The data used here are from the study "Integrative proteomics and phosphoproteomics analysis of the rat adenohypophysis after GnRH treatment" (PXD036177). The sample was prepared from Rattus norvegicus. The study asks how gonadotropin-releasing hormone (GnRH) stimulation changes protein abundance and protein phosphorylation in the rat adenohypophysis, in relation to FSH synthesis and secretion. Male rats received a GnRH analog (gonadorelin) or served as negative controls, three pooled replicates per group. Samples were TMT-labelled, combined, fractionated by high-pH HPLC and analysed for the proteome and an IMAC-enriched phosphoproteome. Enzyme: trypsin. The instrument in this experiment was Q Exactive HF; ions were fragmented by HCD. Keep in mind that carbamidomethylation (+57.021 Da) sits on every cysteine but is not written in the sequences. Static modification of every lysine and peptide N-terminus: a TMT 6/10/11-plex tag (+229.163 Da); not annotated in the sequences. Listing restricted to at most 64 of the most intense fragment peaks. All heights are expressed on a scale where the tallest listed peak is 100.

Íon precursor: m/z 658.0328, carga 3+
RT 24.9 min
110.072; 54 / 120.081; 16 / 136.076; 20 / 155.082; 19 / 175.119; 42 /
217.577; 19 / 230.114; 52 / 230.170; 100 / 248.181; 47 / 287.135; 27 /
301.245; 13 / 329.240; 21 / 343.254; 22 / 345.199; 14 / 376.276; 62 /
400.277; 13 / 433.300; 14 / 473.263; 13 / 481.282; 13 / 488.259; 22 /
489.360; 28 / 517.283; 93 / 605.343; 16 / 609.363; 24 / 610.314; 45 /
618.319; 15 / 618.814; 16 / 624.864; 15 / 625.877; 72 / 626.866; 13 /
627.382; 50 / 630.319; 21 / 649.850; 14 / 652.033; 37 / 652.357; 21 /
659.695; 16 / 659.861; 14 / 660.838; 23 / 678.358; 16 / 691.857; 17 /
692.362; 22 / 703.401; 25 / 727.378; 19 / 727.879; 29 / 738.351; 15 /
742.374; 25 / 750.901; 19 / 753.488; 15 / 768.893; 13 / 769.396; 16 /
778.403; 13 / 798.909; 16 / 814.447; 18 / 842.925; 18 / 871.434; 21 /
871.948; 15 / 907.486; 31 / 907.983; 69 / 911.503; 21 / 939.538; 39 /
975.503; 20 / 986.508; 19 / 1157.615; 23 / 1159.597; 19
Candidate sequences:
1) DKESDGETYIK (95%)
Modifications: only the fixed ones
Formula: C78[13C]12H145N16[15N]3O29
Monoisotopic mass: 1971.0769 Da
Mass error: -0.2 ppm
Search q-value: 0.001
Measured neutral mass: 1971.077 Da
Fragment matches: y1 376.276, y2 489.360, y6 939.538, y10++ 814.447, b1 345.199, b5++ 517.283, b7++ 610.314, b8++ 660.838, b9++ 742.374, b10++ 798.909, precursor-H2O+++ 652.033, precursor-NH3+++ 652.357, immonium Y 136.076, cleaved tag 230.170